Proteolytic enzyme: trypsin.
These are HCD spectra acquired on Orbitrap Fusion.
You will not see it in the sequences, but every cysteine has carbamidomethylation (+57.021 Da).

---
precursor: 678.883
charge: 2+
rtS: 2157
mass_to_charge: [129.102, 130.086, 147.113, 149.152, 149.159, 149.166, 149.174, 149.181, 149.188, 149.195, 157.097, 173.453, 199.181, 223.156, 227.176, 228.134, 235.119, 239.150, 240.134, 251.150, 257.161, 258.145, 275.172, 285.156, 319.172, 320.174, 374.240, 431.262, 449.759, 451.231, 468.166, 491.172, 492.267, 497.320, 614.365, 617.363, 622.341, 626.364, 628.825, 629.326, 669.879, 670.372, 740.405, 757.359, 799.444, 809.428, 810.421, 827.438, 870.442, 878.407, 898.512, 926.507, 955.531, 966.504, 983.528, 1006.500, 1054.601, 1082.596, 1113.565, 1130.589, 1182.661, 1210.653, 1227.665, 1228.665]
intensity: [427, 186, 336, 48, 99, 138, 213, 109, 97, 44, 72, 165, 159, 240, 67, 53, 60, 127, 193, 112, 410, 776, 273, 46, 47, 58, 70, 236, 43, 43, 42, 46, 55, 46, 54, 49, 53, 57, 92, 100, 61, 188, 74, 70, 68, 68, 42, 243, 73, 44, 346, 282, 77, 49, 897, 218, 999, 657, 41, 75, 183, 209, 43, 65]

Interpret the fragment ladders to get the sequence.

The precursor is at m/z 678.883, its charge is 2+, and its neutral mass is 1355.751 Da.

y ions: C-terminus first, starting mass water plus a proton (19.018):
y1 147.113: +128.095 = K
y2 275.172: +128.059 = Q
y3 374.240: +99.068 = V
y4 431.262: +57.022 = G
y6 617.363: +186.101 = a gap (could be S + V, in either order)
y? 1130.589: +513.226 = a stretch of undetermined residues
Beyond the last y ion, up to the whole peptide (MH+): 226.17 = possibly L/I + L/I

Stepping through the b ions from the N-terminus, beginning from a proton (1.007):
b2 227.176: +226.169 = possibly L/I + L/I
b4 497.320: +270.144 = a gap (could be N + R, in either order)
b5 626.364: +129.044 = E
b6 740.405: +114.041 = N
b7 827.438: +87.033 = S
b8 926.507: +99.069 = V
b9 983.528: +57.021 = G
b10 1082.596: +99.068 = V
b11 1210.653: +128.057 = Q
Last b -> MH+ - H2O (whole peptide): 128.10 = K

Sequence with mass gaps: [gap 226.169][gap 270.144]ENSVGVQK.

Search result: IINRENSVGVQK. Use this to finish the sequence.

II accounts for the 226.169 gap (calc. 226.168).
NR accounts for the 270.144 gap (calc. 270.144).
Its calculated mass is 1355.752 Da, and the precursor gives 1355.751.

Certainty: confident
Fragment annotation: {"129.102": "y1-H2O", "130.086": "y1-NH3", "147.113": "y1", "157.097": "internal VG", "199.181": "a2", "227.176": "b2", "228.134": "internal IN", "257.161": "y2-H2O", "258.145": "y2-NH3", "275.172": "y2", "285.156": "internal GVQ", "374.240": "y3", "431.262": "y4", "492.267": "b9++", "497.320": "b4", "617.363": "y6", "622.341": "y11++", "626.364": "b5", "669.879": "precursor-H2O++", "670.372": "precursor-NH3++", "740.405": "b6", "799.444": "a7", "809.428": "b7-H2O", "827.438": "b7", "898.512": "a8", "926.507": "b8", "955.531": "a9", "966.504": "b9-NH3", "983.528": "b9", "1054.601": "a10", "1082.596": "b10", "1113.565": "y10-NH3", "1130.589": "y10", "1182.661": "a11", "1210.653": "b11"}